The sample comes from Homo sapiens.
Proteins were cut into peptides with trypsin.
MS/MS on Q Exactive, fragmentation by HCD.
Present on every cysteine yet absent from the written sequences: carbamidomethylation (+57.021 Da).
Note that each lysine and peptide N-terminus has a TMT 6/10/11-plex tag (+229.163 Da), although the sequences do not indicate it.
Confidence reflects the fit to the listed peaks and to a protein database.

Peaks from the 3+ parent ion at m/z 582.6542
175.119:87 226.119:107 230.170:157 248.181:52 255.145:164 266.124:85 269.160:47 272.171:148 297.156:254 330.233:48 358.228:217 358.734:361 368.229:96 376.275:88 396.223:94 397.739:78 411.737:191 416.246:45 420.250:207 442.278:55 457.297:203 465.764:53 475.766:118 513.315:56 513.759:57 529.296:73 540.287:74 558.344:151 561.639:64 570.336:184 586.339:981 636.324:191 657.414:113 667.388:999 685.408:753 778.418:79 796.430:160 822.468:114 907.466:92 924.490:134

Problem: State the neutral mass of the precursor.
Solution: 1744.941 Da; that is (m/z − 1.00728) times 3.

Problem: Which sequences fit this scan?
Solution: QVEVHQEPGAAVPR
Match probability: 99%
Other possibilities: -

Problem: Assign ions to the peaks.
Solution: 667.39 -> y7; 586.34 -> b3; 685.41 -> b4; 297.16 -> int(PGAA); 358.23 -> b1; 457.30 -> b2; 636.32 -> y12-18^2; 411.74 -> b5^2; 570.34 -> y6; 255.15 -> y2-17; 796.43 -> y8; 230.17 -> intact tag; 558.34 -> a3; 272.17 -> y2; 924.49 -> y9; 475.77 -> b6^2; 822.47 -> b5; 657.41 -> a4; 226.12 -> int(PGA); 396.22 -> int(PGAAV); 907.47 -> y9-17; 175.12 -> y1; 266.12 -> int(HQ); 778.42 -> y8-18; 540.29 -> b7^2; 513.32 -> y5; 442.28 -> y4; 330.23 -> a1

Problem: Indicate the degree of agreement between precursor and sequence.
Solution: Referenced to the computed m/z of 582.6547, the error is -0.9 ppm.

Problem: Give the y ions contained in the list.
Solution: y1, y2, y4, y5, y6, y7, y8 and y9.

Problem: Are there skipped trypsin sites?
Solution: It has none.

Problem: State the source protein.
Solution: Solute carrier family 38 member 10 (SLC38A10, Q9HBR0), residues 747 to 760.